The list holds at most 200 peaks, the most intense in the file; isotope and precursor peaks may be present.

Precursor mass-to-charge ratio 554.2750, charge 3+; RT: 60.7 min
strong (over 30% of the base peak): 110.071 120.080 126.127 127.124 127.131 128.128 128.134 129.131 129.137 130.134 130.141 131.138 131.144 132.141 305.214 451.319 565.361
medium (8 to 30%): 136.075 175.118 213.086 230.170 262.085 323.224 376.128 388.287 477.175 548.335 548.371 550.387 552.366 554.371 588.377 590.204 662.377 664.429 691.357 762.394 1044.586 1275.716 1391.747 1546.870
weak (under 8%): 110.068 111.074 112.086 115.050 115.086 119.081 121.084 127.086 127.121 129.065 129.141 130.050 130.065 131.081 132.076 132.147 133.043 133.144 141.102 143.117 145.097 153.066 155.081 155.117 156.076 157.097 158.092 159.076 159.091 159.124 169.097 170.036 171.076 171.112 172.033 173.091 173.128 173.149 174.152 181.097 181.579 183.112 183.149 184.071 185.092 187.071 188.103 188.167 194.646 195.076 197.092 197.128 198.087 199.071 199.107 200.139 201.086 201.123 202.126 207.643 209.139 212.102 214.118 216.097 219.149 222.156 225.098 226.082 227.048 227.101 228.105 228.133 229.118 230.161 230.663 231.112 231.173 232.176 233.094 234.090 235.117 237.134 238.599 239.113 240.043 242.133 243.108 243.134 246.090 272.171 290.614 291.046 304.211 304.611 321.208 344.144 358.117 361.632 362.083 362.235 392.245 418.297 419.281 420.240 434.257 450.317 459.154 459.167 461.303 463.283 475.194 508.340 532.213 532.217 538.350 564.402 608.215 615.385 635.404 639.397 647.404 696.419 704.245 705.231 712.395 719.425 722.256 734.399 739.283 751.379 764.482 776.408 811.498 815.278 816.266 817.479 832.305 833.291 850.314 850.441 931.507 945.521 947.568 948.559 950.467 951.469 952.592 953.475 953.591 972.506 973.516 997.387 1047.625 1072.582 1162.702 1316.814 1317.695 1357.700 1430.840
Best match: TC[+57.0215]NTMNQFVNK[+304.2071] (prob. 0.99)
Precursor mass error: -0.1 ppm
Intensity explained: 66%
Protein match: COP9 signalosome complex subunit 6 (Cops6, O88545)
Protein positions: 295-305
Organism: Mus musculus
Stretches of unproven order: T1-C2
Fragment assignments: 120.080 [imm(F)]; 121.084 [imm(F)+i]; 126.127 [reporter]; 127.121 [reporter]; 127.124 [reporter]; 127.131 [reporter]; 128.128 [reporter]; 128.134 [reporter]; 129.131 [reporter]; 129.137 [reporter]; 129.141 [reporter]; 130.134 [reporter]; 130.141 [reporter]; 131.138 [reporter]; 131.144 [reporter]; 132.141 [reporter]; 132.147 [reporter]; 133.043 [imm(C(cam))]; 133.144 [reporter]; 188.103 [int(NT-CO)]; 198.087 [int(NT-H2O)]; 214.118 [int(VN)]; 216.097 [int(NT)]; 233.094 [int(TM)]; 234.090 [a2]; 243.108 [int(NQ)]; 246.090 [int(MN)]; 262.085 [b2]; 305.214 [cleaved tag]; 358.117 [b3-H2O]; 376.128 [b3]; 451.319 [y1]; 459.167 [b4-H2O]; 475.194 [int(TMNQ)]; 477.175 [b4]; 548.335 [y2-NH3]; 565.361 [y2]; 590.204 [b5-H2O]; 608.215 [b5]; 647.404 [y3-NH3]; 664.429 [y3]; 691.357 [y9-H2O²⁺]; 704.245 [b6-H2O]; 705.231 [b6-NH3]; 722.256 [b6]; 811.498 [y4]; 832.305 [b7-H2O]; 833.291 [b7-NH3]; 850.314 [b7]; 997.387 [b8]

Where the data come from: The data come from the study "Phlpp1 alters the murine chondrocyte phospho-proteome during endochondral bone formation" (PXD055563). The sample was sourced from Mus musculus. Conditions of this sample: material: chondrocytes; extract: total protein (unenriched); fraction: 11. The proteins had been digested by trypsin. The peptides were measured on Orbitrap Fusion Lumos.